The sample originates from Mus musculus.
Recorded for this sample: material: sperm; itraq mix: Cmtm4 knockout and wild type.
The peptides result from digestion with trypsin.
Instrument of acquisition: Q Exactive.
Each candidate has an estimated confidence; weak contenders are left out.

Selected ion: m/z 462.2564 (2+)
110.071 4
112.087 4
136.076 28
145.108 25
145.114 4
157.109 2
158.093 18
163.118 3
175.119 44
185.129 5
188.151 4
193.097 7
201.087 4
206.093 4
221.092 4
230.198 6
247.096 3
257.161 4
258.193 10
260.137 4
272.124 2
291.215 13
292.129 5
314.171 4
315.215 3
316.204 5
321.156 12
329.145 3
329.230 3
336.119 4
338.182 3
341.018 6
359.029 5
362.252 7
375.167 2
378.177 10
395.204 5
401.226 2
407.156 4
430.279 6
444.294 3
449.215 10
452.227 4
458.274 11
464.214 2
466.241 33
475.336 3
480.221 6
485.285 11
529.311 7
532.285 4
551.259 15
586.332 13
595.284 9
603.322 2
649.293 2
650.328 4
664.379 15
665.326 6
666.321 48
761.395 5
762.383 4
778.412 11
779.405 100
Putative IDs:
#1 [iTRAQ4plex]-LAEAGYR (99%)
Mods: an iTRAQ 4-plex tag on the N-terminus
Calculated monoisotopic mass: 922.4994 Da
Backbone bonds with an ion: 6 of 6
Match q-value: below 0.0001
Source protein: Putative protein-lysine deacylase ABHD14B (Abhd14b, Q8VCR7)
Residues whose order the peaks leave open: none
Fragment assignments: 666.32: y(6) | 175.12: y(1) | 466.24: y(4) | 136.08: Y immonium | 145.11: cleaved tag | 158.09: y(1)-NH3 | 586.33: b(5) | 321.16: y(2)-NH3 | 458.27: b(3) | 378.18: y(3)-NH3 | 258.19: b(1) | 449.22: y(4)-NH3 | 595.28: y(5) | 529.31: b(4) | 193.10: int GY-CO | 430.28: a(3) | 230.20: a(1) | 292.13: int AGY | 395.20: y(3) | 201.09: int AE | 112.09: R-NH3 immonium | 221.09: int GY | 329.23: b(2) | 338.18: y(2) | 329.15: int AEAG | 649.29: y(6)-NH3 | 272.12: int AEA | 157.11: y(1)-H2O